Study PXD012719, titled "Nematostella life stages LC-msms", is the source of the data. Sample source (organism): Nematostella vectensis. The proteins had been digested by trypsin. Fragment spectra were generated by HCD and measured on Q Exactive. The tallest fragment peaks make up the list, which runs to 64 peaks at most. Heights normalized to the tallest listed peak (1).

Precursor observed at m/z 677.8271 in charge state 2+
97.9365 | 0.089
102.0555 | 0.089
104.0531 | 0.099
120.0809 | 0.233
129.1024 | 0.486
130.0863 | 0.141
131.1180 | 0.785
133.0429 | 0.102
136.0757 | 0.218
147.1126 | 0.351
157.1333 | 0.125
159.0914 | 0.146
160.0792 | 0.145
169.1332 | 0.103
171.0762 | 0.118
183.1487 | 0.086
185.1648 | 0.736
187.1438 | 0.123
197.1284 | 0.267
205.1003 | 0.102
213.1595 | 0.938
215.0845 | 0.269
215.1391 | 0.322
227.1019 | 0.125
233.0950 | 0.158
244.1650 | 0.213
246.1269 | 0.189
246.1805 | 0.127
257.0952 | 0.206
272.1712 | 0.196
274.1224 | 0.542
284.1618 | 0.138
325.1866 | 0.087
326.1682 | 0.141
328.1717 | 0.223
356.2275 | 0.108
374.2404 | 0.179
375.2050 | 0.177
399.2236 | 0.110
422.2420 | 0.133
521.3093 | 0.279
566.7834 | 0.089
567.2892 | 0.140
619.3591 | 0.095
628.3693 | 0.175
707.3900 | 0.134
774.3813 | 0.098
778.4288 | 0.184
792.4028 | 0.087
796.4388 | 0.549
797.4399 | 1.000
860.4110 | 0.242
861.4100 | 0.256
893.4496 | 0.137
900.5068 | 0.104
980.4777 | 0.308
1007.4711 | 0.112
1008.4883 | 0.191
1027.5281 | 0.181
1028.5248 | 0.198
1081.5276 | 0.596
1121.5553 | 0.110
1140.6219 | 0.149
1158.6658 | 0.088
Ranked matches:
- LC[Carbamidomethyl]TSDAWFQVK | 99%
Chemical formula: C61H91N15O18S
Monoisotopic mass: 1353.6387 Da
Precursor error: +0.7 ppm
Explained intensity: 30%
Bond coverage: 9 of 10
From protein: Delta(3,5)-Delta(2,4)-dienoyl-CoA isomerase, mitochondrial (NEMVEDRAFT_v1g114223, A7SDI6)
Residues: 142-152
Precursor neutral mass: 1353.640 Da
Annotation: 120.0809 (immonium F), 129.1024 (y1-H2O), 130.0863 (y1-NH3), 133.0429 (immonium C(cam)), 147.1126 (y1), 159.0914 (immonium W), 246.1269 (a2), 246.1805 (y2), 274.1224 (b2), 356.2275 (y3-H2O), 374.2404 (y3), 375.2050 (FQV internal), 521.3093 (y4), 707.3900 (y5), 778.4288 (y6), 893.4496 (y7), 980.4777 (y8), 1081.5276 (y9)